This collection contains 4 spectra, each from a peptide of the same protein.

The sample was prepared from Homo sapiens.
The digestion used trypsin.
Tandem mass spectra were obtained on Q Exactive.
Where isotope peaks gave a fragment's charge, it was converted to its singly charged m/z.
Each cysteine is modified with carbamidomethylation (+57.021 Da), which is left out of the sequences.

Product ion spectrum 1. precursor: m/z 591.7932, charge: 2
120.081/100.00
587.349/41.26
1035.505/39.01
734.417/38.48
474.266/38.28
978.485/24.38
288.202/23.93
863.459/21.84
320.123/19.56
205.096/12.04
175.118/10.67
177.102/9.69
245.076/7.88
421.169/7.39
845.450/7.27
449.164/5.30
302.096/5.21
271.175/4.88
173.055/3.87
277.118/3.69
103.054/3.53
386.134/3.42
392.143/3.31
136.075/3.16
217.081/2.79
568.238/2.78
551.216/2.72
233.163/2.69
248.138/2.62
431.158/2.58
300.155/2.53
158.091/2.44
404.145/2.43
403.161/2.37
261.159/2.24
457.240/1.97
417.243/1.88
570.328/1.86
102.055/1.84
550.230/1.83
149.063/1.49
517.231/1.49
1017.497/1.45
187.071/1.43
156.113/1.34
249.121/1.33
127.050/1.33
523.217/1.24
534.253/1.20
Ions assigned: 102.055 (imm. E) | 120.081 (imm. F) | 158.091 (y1-17) | 173.055 (GD internal) | 175.118 (y1) | 177.102 (a2) | 187.071 (GE internal) | 205.096 (b2) | 217.081 (DE-28 internal) | 233.163 (FL-28 internal) | 245.076 (DE internal) | 249.121 (EF-28 internal) | 261.159 (FL internal) | 271.175 (y2-17) | 277.118 (EF internal) | 288.202 (y2) | 300.155 (LGE internal) | 302.096 (GDE internal) | 320.123 (b3) | 392.143 (DEF internal) | 417.243 (y3) | 421.169 (a4) | 431.158 (b4-18) | 449.164 (b4) | 457.240 (y4-17) | 474.266 (y4) | 570.328 (y5-17) | 587.349 (y5) | 734.417 (y6) | 845.450 (y7-18) | 863.459 (y7) | 978.485 (y8) | 1017.497 (y9-18) | 1035.505 (y9)
What it could be:
1. FGDEFLGELR, probability 0.99

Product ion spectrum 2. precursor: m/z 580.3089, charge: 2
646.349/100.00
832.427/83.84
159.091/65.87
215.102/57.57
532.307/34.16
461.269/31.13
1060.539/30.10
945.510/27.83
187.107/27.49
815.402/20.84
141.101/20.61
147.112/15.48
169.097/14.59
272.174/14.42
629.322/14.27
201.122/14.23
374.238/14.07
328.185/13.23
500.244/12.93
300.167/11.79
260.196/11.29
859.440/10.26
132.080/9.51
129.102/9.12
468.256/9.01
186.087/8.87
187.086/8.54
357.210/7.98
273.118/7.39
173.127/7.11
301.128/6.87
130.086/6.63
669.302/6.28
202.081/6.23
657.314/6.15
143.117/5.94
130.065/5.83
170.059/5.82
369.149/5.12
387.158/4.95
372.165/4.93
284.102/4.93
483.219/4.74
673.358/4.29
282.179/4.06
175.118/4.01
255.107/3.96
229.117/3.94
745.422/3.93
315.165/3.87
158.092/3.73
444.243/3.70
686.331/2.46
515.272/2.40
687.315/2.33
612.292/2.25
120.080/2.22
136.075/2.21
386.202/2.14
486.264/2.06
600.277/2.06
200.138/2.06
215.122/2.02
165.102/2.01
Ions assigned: 129.102 (y1-18) | 130.086 (y1-17) | 147.112 (y1) | 158.092 (NA-28 internal) | 159.091 (imm. W) | 186.087 (NA internal) | 187.107 (a2) | 201.122 (DL-28 internal) | 202.081 (SN internal) | 215.102 (b2) | 229.117 (DL internal) | 255.107 (NAS-18 internal) | 260.196 (y2) | 272.174 (LW-28 internal) | 273.118 (NAS internal) | 300.167 (LW internal) | 301.128 (WN internal) | 315.165 (y6-17^2+) | 328.185 (b3) | 357.210 (y3-17) | 372.165 (WNA internal) | 374.238 (y3) | 386.202 (ASNL internal) | 387.158 (NASN internal) | 444.243 (y4-17) | 461.269 (y4) | 532.307 (y5) | 629.322 (y6-17) | 646.349 (y6) | 815.402 (y7-17) | 832.427 (y7) | 945.510 (y8) | 1060.539 (y9)
What it could be:
1. VDLWNASNLK, probability 0.99

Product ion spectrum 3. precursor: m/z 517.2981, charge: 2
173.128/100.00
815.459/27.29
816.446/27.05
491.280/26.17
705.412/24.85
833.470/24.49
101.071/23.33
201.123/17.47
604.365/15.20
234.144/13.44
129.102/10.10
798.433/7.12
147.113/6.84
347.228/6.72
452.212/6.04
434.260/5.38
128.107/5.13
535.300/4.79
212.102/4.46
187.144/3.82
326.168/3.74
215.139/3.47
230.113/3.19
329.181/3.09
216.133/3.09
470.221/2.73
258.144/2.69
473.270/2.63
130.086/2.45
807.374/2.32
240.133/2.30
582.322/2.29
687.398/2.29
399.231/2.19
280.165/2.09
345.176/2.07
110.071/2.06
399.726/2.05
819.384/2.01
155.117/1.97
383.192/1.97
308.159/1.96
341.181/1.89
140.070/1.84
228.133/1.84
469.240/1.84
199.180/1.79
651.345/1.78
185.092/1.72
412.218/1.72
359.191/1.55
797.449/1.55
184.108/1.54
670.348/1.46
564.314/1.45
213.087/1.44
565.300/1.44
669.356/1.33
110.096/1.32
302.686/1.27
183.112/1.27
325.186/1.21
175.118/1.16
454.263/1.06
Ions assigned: 101.071 (imm. Q) | 129.102 (y1-18) | 130.086 (y1-17) | 147.113 (y1) | 173.128 (a2) | 183.112 (b2-18) | 187.144 (TL-28 internal) | 201.123 (b2) | 212.102 (QT-18 internal) | 215.139 (TL internal) | 216.133 (y2-18) | 228.133 (VQ internal) | 230.113 (QT internal) | 234.144 (y2) | 240.133 (LGS-18 internal) | 258.144 (LGS internal) | 302.686 (y6^2+) | 329.181 (b3) | 345.176 (GSLS internal) | 347.228 (y3) | 359.191 (TLGS internal) | 412.218 (b4-18) | 434.260 (y4) | 473.270 (y5-18) | 491.280 (y5) | 582.322 (b6-18) | 604.365 (y6) | 669.356 (b7-18) | 687.398 (y7-18) | 705.412 (y7) | 815.459 (y8-18) | 816.446 (y8-17) | 833.470 (y8)
What it could be:
1. TVQTLGSLSK, probability 0.99

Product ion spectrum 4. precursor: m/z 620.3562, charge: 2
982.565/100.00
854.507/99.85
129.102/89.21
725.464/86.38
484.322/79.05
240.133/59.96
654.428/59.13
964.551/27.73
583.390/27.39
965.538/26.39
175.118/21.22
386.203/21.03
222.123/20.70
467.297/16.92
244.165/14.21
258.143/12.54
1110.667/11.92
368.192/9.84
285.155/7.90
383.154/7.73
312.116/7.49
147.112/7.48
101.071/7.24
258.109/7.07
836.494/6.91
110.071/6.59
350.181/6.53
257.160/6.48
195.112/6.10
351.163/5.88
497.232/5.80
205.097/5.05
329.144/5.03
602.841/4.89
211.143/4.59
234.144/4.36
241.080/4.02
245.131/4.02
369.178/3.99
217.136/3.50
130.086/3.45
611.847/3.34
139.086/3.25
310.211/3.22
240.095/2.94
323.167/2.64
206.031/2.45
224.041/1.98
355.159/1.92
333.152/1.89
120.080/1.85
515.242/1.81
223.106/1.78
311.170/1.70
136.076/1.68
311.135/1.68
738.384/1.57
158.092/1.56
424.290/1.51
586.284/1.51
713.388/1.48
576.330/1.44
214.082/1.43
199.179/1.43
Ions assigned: 101.071 (imm. Q) | 158.092 (y1-17) | 175.118 (y1) | 211.143 (PL internal) | 240.095 (QE-18 internal) | 240.133 (b2-18) | 257.160 (y2-17) | 258.109 (QE internal) | 258.143 (b2) | 310.211 (VPL internal) | 311.135 (QEA-18 internal) | 329.144 (QEA internal) | 368.192 (b3-18) | 369.178 (b3-17) | 386.203 (b3) | 467.297 (y4-17) | 484.322 (y4) | 497.232 (b4-18) | 515.242 (b4) | 583.390 (y5) | 586.284 (b5) | 611.847 (prec-17^2+) | 654.428 (y6) | 725.464 (y7) | 836.494 (y8-18) | 854.507 (y8) | 964.551 (y9-18) | 965.538 (y9-17) | 982.565 (y9) | 1110.667 (y10)
What it could be:
1. EKQEAAVPLVR, probability 0.99

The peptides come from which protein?
Ras GTPase-activating protein 3 (RASA3, Q14644).

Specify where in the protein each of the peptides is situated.
VDLWNASNLK (228-237), FGDEFLGELR (238-247), EKQEAAVPLVR (330-340), TVQTLGSLSK (518-527).

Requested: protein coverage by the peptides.
41 of 834 residues, which is 5%.